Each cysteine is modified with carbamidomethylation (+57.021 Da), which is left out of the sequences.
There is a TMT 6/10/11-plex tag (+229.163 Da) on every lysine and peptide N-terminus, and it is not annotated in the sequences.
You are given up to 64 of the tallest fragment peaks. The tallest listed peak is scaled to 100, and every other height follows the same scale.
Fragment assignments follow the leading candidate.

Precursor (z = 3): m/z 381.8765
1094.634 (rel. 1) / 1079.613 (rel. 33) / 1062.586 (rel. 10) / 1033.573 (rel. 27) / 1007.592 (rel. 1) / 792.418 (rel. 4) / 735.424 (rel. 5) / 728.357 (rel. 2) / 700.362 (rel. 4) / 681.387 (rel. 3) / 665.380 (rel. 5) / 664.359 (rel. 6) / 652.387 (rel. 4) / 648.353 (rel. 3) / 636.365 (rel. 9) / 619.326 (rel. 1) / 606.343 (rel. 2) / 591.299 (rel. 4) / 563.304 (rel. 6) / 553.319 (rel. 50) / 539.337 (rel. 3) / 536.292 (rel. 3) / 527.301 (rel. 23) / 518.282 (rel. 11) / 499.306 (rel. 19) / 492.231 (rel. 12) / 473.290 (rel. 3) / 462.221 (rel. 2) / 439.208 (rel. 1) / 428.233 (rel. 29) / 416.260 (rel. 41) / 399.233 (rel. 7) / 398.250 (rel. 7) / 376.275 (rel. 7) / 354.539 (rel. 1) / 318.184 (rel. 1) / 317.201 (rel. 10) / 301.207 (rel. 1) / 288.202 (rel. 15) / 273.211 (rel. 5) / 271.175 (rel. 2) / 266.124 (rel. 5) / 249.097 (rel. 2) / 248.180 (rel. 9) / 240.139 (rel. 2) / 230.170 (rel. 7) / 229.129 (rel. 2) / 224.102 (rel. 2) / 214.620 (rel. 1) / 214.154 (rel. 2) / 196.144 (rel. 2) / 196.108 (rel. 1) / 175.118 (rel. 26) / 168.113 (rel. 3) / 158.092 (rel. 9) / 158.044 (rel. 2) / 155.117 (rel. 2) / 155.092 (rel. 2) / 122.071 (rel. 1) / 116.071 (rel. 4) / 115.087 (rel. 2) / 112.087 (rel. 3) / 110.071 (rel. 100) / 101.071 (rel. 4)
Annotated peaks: 175.12 (y1+), 288.20 (y2+), 416.26 (y3+), 553.32 (y4+), 652.39 (y5+), 492.23 (b2+), 591.30 (b3+), 728.36 (b4+), 158.09 (y1-NH3+), 271.18 (y2-NH3+), 398.25 (y3-H2O+), 399.23 (y3-NH3+), 536.29 (y4-NH3+), 318.18 (y5-NH3++), 735.42 (y6-CH4SO+), 428.23 (b2-CH4SO+), 527.30 (b3-CH4SO+), 664.36 (b4-CH4SO+), 792.42 (b5-CH4SO+), 317.20 (a1+), 563.30 (a3+), 700.36 (a4+), 266.12 (HQ internal), 101.07 (imm. Q), 110.07 (imm. H), 112.09 (imm. R-NH3), 230.17 (tag ion)
Leading candidate: DM[Oxidation]VHQLR
Posterior probability: 99%
Mods: oxidation on M2
Calculated mass: 1142.6069 Da
Precursor mass error: +0.7 ppm
Matched intensity: 67%
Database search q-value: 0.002
Protein match: DnaJ homolog subfamily A member 1 (NEMVEDRAFT_v1g241689, A7RZ26)
Position in protein: 107-113
Order not fixed by the main ion series: D1-M2

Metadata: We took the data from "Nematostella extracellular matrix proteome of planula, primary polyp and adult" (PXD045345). Species sampled: Nematostella vectensis. Experimental condition: material: decellularized mesoglea (extracellular matrix). Proteins were subjected to digestion with trypsin. Measurements were performed with Q Exactive as the instrument.